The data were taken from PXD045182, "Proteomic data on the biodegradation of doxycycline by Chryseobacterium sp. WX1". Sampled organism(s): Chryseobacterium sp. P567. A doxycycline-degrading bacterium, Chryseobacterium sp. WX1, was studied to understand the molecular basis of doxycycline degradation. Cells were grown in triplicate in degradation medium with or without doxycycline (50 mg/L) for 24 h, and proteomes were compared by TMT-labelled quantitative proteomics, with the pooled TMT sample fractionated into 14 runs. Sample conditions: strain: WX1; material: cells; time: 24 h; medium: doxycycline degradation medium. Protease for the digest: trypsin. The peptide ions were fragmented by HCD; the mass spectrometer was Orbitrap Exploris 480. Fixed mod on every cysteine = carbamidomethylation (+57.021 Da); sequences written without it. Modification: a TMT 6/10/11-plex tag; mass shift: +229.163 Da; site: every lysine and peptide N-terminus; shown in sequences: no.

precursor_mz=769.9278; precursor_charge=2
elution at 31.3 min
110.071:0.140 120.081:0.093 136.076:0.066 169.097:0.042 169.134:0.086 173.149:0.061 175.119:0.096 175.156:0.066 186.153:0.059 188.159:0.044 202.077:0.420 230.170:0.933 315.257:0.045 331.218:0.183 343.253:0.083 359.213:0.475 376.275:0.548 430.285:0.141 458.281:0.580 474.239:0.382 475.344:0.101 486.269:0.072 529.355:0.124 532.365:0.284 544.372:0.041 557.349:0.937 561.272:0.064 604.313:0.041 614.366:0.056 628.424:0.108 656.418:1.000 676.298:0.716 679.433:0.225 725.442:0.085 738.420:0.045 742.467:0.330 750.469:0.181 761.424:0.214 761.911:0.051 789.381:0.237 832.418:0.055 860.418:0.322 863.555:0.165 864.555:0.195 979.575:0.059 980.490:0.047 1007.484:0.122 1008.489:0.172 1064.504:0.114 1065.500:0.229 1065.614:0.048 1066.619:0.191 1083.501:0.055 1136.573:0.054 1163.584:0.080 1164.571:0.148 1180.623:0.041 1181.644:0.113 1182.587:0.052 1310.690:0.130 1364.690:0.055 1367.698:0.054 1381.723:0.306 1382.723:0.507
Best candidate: EDSDLAFGVK
Confidence: 99%
Error: +1.1 ppm; Intensity explained: 41%; Observed mass: 1537.841 Da; Stretches of unproven order: none
Annotated peaks: 120.081 = Imm-F; 230.170 = whole tag; 331.218 = a1; 359.213 = b1; 376.275 = y1; 474.239 = b2; 475.344 = y2; 532.365 = y3; 561.272 = b3; 676.298 = b4; 679.433 = y4; 750.469 = y5; 789.381 = b5; 860.418 = b6; 863.555 = y6; 1007.484 = b7; 1064.504 = b8; 1065.614 = y8; 1163.584 = b9